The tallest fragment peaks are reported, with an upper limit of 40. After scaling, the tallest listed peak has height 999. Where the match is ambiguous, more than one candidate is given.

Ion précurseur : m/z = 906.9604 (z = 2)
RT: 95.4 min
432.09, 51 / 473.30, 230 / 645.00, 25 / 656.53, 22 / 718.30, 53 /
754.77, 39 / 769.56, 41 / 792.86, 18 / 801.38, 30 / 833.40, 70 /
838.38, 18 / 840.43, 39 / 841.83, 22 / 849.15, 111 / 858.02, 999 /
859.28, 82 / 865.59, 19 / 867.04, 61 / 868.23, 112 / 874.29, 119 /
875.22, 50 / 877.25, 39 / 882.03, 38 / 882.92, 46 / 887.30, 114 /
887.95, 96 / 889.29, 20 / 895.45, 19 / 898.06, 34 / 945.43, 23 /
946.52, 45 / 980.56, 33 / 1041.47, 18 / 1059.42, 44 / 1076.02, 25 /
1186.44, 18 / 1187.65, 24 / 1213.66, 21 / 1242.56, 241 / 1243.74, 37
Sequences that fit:
- [TMT6plex]-SDANTDLIGGS[Phospho]PK[TMT6plex] - 0.99
Modified residues: a TMT 6/10/11-plex tag on the N-terminus, phosphorylation on S11 and a TMT 6/10/11-plex tag on K13; Elemental formula: C68[13C]8H128N17[15N]2O29P; Protein: Monocarboxylate transporter 1 (Slc16a1, P53986); Organism: Mus musculus; Precursor neutral mass: 1811.906 Da
Peak identities:
mz,ion
432.09,b2+
473.30,y2+
656.53,y5-H3PO4+
718.30,b5+
769.56,y6-H3PO4+
833.40,b6+
858.02,p-H3PO4++
898.06,p-H2O++
946.52,b7+
980.56,y7+
1041.47,b8-H2O+
1059.42,b8+
1242.56,b11-H3PO4+
1243.74,b11-H3PO4+ isotope

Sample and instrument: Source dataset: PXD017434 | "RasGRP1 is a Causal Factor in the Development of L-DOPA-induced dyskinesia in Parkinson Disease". Derived from Mus musculus. The sample: material: striatum; treatment: L-DOPA; extract: phosphopeptide enrichment (Fe-NTA). The proteins had been digested by trypsin. Instrument and fragmentation method: Orbitrap Fusion, CID. MS2 resolution: low (0.5 m/z tolerance).